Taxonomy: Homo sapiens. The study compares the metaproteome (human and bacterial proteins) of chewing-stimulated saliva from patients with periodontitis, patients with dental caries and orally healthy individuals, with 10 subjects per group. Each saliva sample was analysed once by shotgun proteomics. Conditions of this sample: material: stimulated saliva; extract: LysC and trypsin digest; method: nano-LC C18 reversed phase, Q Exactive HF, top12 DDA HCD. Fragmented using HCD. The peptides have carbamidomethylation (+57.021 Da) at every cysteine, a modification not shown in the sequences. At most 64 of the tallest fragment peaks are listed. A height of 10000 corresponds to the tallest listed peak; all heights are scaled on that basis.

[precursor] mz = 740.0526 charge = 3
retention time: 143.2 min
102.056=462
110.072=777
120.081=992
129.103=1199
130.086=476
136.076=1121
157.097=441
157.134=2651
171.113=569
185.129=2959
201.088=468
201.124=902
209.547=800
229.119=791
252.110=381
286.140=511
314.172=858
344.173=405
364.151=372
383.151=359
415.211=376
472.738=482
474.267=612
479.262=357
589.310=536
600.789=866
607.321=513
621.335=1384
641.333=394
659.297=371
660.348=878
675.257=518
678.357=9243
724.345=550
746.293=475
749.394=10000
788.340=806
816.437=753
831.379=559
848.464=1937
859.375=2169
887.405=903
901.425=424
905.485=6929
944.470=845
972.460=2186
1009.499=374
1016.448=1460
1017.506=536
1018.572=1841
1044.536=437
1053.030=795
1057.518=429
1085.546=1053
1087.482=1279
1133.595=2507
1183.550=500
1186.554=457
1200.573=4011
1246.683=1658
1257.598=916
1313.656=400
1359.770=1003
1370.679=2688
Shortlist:
#1 IAEYMNHLIDIGVAGFRLDA - tentative, 50%
#2 IAEYMNHLIDIGVAGFRIDA - tentative, 50%
These differ only by I and L, which have the same mass.
Peak annotations under the best match:
* 474.27 = y4+
* 621.34 = y5+
* 678.36 = y6+
* 749.39 = y7+
* 848.46 = y8+
* 905.49 = y9+
* 1018.57 = y10+
* 1133.60 = y11+
* 1246.68 = y12+
* 1359.77 = y13+
* 1017.51 = y18++
* 1053.03 = y19++
* 185.13 = b2+
* 314.17 = b3+
* 859.38 = b7+
* 972.46 = b8+
* 1085.55 = b9+
* 1200.57 = b10+
* 600.79 = b10++
* 1313.66 = b11+
* 1370.68 = b12+
* 660.35 = y6-H2O+
* 944.47 = y17-NH3++
* 1183.55 = b10-NH3+
* 157.13 = a2+
* 831.38 = a7+
* 129.10 = int(GV-CO)
* 157.10 = int(GV)
* 171.11 = int(IG)
* 201.09 = int(AE)
* 201.12 = int(ID-CO)
* 229.12 = int(ID)
* 252.11 = int(NH)
* 286.14 = int(DIG)
* 364.15 = int(AEY)
* 383.15 = int(MNH)
* 479.26 = int(HLID)
* 102.06 = imm E
* 110.07 = imm H
* 120.08 = imm F
* 136.08 = imm Y